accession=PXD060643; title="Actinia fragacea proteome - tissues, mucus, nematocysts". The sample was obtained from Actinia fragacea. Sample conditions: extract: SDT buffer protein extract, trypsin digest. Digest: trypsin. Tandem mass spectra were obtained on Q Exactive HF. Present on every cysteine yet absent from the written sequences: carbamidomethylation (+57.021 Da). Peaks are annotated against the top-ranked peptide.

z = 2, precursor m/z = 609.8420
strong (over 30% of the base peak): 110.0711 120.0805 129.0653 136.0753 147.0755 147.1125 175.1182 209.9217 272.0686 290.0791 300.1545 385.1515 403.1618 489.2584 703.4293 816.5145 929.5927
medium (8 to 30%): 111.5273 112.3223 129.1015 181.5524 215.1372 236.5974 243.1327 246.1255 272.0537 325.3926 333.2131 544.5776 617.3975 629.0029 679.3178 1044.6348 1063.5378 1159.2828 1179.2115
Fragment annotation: 147.1125 y(1) | 333.2131 y(3) | 703.4293 y(7) | 816.5145 y(8) | 929.5927 y(9) | 290.0791 b(2) | 403.1618 b(3) | 129.1015 y(1)-H2O | 272.0686 b(2)-H2O | 385.1515 b(3)-H2O
Sequence: ECILSGLLSVK, probability 99%
Formula: C53H95N13O17S
Calculated mass: 1217.6690 Da
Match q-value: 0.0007
Source protein: Rab GDP dissociation inhibitor (LOC116298195, A0A6P8IC16)
Position in protein: 16-26
Measured neutral mass: 1217.669 Da